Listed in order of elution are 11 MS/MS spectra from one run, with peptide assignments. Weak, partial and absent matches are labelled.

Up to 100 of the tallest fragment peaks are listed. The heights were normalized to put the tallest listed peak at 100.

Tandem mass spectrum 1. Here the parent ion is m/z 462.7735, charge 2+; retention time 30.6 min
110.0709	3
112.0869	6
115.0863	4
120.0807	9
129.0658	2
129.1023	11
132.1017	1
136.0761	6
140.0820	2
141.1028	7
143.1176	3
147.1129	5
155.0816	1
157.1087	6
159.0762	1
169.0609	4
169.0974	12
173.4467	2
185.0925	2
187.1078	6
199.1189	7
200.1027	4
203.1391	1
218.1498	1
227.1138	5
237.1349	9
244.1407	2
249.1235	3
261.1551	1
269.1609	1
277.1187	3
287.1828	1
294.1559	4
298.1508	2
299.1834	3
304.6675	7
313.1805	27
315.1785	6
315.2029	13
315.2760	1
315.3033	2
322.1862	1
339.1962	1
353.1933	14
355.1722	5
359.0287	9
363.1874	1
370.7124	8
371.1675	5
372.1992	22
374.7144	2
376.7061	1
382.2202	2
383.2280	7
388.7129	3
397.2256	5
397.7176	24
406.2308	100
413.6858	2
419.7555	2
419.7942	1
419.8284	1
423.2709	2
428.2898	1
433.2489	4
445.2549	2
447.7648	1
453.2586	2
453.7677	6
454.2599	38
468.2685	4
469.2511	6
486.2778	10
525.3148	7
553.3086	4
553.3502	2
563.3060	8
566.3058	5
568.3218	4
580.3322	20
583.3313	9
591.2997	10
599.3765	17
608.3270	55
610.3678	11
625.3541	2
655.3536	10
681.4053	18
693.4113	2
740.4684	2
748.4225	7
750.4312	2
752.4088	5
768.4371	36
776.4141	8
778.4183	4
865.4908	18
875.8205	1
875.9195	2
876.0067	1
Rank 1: RSQPPARL 0.95
Theoretical neutral mass: 923.5301 Da; Explained intensity: 22%; Backbone bonds with an ion: 6 of 7; Organism: Homo sapiens; Neutral mass: 923.532 Da; Residues the ladder does not order: A6-R7
Annotated peaks:
  454.2599 parent-NH3 2+
  768.4371 y7
  372.1992 b3
  681.4053 y6
  776.4141 b7-NH3
  469.2511 b4
  112.0869 imm. R-NH3
  453.7677 parent-H2O 2+
  566.3058 b5
  227.1138 b2-NH3
  355.1722 b3-NH3
  397.2256 b7 2+
  388.7129 b7-NH3 2+
  750.4312 y7-H2O
  553.3502 y5
  244.1407 b2
  132.1017 y1

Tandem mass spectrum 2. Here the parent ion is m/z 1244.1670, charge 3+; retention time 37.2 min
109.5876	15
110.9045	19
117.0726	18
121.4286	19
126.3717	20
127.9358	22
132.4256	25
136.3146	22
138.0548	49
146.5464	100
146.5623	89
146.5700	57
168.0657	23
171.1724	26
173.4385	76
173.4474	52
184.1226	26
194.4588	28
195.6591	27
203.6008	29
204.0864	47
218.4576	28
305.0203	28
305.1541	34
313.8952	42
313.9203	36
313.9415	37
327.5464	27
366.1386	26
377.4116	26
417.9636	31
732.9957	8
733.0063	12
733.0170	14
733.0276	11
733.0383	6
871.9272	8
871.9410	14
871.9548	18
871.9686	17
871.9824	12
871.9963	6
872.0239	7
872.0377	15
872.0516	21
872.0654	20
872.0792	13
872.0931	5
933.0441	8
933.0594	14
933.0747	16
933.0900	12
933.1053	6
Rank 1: no peptide assigned
Neutral mass: 3729.479 Da

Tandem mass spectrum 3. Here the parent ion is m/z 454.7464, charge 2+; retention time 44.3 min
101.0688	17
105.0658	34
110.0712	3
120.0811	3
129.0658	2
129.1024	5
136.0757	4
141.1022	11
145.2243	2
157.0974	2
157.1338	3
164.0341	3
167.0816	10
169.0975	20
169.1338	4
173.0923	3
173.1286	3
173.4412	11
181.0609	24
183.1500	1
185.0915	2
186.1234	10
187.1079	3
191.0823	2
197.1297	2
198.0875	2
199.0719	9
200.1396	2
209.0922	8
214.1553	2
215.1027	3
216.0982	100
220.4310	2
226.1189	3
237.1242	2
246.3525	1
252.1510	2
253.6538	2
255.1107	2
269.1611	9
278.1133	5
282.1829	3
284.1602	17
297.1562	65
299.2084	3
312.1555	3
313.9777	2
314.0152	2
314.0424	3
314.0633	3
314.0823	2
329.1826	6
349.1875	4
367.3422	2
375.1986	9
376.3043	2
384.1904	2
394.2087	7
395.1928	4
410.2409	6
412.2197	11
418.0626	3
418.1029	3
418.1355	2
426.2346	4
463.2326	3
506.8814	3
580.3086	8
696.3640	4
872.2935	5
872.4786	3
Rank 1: no peptide assigned
Neutral mass: 907.478 Da

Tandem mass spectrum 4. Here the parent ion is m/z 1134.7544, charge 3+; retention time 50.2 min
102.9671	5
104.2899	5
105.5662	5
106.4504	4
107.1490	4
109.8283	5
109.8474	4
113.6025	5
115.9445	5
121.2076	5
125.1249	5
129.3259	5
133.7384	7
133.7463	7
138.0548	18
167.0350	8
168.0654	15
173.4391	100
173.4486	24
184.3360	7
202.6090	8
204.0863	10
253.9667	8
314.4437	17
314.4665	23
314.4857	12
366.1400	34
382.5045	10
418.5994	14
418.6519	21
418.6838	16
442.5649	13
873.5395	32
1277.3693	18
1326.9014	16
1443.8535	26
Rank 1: no confident match
Neutral mass: 3401.241 Da

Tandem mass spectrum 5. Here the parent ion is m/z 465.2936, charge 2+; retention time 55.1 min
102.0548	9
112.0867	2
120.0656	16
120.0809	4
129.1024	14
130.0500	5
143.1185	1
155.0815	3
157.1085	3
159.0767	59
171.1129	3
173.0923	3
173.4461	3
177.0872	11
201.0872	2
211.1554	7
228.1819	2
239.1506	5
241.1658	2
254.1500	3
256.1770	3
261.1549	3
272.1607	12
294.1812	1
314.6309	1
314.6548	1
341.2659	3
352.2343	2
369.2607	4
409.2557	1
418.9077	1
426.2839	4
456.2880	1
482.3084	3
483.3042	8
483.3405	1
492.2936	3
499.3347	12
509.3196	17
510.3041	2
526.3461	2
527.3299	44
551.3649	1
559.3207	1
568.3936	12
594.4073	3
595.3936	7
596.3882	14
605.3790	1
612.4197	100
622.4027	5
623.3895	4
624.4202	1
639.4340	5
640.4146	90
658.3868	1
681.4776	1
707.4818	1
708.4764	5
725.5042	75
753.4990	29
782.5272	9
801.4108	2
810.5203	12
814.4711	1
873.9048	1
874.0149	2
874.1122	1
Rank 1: RVIGTLLGT 0.98
Theoretical neutral mass: 928.5706 Da; Explained intensity: 80%; Backbone bonds with an ion: 7 of 8; Organism: Homo sapiens; Neutral mass: 928.573 Da; Residues the ladder does not order: R1-V2
Annotated peaks:
  612.4197 a6
  640.4146 b6
  725.5042 a7
  159.0767 y2-H2O
  527.3299 b5
  753.4990 b7
  509.3196 b5-H2O
  120.0656 y1
  272.1607 y3-H2O
  810.5203 b8
  499.3347 a5
  177.0872 y2
  782.5272 a8
  102.0548 y1-H2O
  622.4027 b6-H2O
  239.1506 b2-NH3
  623.3895 b6-NH3
  426.2839 b4
  369.2607 b3
  256.1770 b2
  171.1129 internal IG
  341.2659 a3
  510.3041 b5-NH3
  228.1819 a2
  112.0867 imm. R-NH3
  352.2343 b3-NH3
  143.1185 internal IG-CO
  456.2880 parent-H2O 2+
  409.2557 b4-NH3

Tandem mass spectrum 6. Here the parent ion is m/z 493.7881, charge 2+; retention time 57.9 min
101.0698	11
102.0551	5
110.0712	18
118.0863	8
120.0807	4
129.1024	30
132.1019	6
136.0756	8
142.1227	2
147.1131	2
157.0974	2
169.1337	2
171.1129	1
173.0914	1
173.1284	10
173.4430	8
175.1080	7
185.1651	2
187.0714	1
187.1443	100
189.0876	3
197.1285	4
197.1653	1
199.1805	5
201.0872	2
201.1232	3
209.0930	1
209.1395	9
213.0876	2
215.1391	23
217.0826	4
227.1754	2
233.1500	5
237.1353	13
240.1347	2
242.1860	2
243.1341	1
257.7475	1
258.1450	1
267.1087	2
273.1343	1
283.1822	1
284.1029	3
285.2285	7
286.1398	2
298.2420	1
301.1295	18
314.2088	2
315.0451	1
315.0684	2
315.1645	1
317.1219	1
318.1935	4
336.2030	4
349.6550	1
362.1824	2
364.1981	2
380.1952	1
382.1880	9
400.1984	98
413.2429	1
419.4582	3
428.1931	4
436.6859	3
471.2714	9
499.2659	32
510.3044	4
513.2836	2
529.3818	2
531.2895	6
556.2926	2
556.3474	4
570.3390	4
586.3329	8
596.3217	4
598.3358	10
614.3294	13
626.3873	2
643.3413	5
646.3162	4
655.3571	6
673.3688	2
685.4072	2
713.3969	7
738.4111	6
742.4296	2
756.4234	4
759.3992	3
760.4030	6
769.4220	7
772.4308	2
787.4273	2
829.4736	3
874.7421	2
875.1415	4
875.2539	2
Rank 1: TLVYHVVGV 0.95
Theoretical neutral mass: 985.5597 Da; Explained intensity: 53%; Backbone bonds with an ion: 7 of 8; Organism: Homo sapiens; Neutral mass: 985.562 Da; Residues the ladder does not order: T1-L2
Annotated peaks:
  187.1443 a2
  400.1984 internal VYH
  499.2659 internal VYHV
  215.1391 b2
  110.0712 imm. H
  614.3294 b5
  586.3329 a5
  118.0863 y1
  136.0756 imm. Y
  175.1080 y2
  713.3969 b6
  336.2030 internal HVV
  197.1285 b2-H2O
  596.3217 b5-H2O
  510.3044 y5
  772.4308 y7
  673.3688 y6
  685.4072 a6
  157.0974 y2-H2O
  513.2836 internal LVYH
  314.2088 b3

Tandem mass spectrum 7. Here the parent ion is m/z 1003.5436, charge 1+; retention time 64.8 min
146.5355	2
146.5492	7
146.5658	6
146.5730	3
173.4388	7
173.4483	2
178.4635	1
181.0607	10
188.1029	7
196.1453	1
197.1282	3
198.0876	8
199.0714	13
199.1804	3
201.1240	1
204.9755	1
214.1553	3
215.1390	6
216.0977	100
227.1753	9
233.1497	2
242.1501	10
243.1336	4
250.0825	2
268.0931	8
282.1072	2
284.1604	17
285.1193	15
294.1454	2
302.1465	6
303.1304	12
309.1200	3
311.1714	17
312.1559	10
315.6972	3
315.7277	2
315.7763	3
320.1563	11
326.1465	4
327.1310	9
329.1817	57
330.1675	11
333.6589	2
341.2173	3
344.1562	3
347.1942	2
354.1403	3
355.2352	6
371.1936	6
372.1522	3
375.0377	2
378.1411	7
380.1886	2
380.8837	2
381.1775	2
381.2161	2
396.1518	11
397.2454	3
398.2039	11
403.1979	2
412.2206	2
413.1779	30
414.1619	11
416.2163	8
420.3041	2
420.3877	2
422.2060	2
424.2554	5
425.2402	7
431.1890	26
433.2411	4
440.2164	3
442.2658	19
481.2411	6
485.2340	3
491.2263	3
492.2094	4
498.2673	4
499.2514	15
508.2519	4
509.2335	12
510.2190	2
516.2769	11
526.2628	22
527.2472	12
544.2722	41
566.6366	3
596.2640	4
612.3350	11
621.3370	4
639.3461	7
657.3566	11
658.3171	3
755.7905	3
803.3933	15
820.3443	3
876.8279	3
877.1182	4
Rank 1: SQSQLLNTL 0.95
Theoretical neutral mass: 1002.5346 Da; Explained intensity: 48%; Backbone bonds with an ion: 6 of 8; Organism: Homo sapiens; Neutral mass: 1002.536 Da; Residues the ladder does not order: S1-Q2, T8-L9
Annotated peaks:
  216.0977 b2
  329.1817 y3-H2O
  544.2722 b5
  413.1779 b4-H2O
  431.1890 b4
  526.2628 b5-H2O
  442.2658 y4-H2O
  303.1304 b3
  527.2472 b5-NH3
  516.2769 a5
  657.3566 b6
  414.1619 b4-NH3
  188.1029 a2
  639.3461 b6-H2O
  355.2352 internal QLL
  215.1390 y2-H2O
  326.1465 internal QSQ-H2O
  344.1562 internal QSQ
  341.2173 internal LLN
  233.1497 y2
  347.1942 y3

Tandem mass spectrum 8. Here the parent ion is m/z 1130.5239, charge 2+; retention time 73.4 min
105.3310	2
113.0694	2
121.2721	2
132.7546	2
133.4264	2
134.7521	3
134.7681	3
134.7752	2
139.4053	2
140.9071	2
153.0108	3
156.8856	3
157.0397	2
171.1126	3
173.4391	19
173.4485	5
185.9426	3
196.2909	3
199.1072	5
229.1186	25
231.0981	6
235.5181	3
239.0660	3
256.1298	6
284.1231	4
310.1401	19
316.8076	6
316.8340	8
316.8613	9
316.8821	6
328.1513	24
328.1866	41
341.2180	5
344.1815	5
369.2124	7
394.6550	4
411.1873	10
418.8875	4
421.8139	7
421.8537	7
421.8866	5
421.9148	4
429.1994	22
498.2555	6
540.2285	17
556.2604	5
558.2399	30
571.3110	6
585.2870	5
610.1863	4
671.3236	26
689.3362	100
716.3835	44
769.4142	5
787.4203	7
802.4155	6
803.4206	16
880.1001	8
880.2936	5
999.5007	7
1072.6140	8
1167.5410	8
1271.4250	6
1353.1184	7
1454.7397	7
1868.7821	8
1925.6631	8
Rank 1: no confident match
Neutral mass: 2259.033 Da

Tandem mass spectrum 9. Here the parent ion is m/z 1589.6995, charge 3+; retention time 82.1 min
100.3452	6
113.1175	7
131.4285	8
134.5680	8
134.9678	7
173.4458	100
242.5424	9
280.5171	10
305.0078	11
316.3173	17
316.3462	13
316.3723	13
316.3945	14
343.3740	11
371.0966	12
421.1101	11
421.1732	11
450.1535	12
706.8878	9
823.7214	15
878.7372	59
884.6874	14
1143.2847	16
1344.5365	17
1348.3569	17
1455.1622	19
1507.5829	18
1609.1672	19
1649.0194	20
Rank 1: unknown
Neutral mass: 4766.077 Da

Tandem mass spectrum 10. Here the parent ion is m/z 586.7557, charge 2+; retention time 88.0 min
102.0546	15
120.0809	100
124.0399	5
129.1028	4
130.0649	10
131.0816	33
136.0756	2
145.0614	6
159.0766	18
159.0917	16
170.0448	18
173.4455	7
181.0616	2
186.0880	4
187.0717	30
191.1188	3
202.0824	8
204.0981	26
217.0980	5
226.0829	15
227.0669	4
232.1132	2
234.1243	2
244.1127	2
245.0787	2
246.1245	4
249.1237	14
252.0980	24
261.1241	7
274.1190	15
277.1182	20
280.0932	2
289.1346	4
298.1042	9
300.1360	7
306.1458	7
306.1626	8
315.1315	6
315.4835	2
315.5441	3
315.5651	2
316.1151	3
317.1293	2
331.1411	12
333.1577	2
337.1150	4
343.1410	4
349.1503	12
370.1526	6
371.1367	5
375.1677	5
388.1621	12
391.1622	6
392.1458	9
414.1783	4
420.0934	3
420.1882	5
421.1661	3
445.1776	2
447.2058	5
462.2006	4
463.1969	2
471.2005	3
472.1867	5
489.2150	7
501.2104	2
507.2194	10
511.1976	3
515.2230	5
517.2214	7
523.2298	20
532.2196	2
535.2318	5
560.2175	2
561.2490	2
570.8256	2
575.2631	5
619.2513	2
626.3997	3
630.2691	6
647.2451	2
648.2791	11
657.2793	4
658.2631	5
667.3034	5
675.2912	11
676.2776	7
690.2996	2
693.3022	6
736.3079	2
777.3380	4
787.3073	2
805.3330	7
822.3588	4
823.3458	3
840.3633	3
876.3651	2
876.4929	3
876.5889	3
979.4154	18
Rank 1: SAFNSWFENA 0.98
Theoretical neutral mass: 1171.4934 Da; Explained intensity: 57%; Backbone bonds with an ion: 7 of 9; Organism: Homo sapiens; Neutral mass: 1171.497 Da; Residues the ladder does not order: S1-A2, N9-A10
Annotated peaks:
  120.0809 imm. F
  131.0816 a2
  187.0717 y2-NH3
  204.0981 y2
  277.1182 internal FE
  159.0766 b2
  159.0917 imm. W
  102.0546 imm. E
  274.1190 internal SW
  249.1237 internal FE-CO
  349.1503 internal FNS
  388.1621 internal NSW
  331.1411 internal FNS-H2O
  675.2912 b6-H2O
  648.2791 y5-H2O
  507.2194 b5
  202.0824 internal NS
  676.2776 b6-NH3
  489.2150 b5-H2O
  306.1458 b3
  315.1315 y3-H2O
  391.1622 internal FEN
  693.3022 b6
  370.1526 internal NSW-H2O
  420.1882 b4
  535.2318 internal FNSW
  186.0880 y2-H2O
  822.3588 b7-H2O
  246.1245 internal SW-CO
  462.2006 y4-H2O
  823.3458 b7-NH3
  840.3633 b7
  316.1151 y3-NH3
  333.1577 internal AFN
  463.1969 internal WFE

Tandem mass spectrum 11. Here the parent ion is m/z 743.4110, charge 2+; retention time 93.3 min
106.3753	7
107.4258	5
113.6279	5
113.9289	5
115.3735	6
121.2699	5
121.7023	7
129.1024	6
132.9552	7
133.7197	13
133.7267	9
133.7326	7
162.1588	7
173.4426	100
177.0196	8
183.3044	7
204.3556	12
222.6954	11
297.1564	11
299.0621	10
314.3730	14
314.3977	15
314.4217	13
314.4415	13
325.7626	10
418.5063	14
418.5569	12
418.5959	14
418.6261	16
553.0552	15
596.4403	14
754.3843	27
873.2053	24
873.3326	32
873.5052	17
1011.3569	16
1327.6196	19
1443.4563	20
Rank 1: not identified
Neutral mass: 1484.807 Da

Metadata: Organism(s): Homo sapiens. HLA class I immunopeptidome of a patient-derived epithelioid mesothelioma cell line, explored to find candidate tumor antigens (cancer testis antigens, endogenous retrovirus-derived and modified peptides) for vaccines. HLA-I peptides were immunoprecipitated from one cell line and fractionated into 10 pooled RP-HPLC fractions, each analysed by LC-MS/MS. Was there a digestion step? No, the peptides were measured without protease treatment. The measurements were made on Orbitrap Fusion.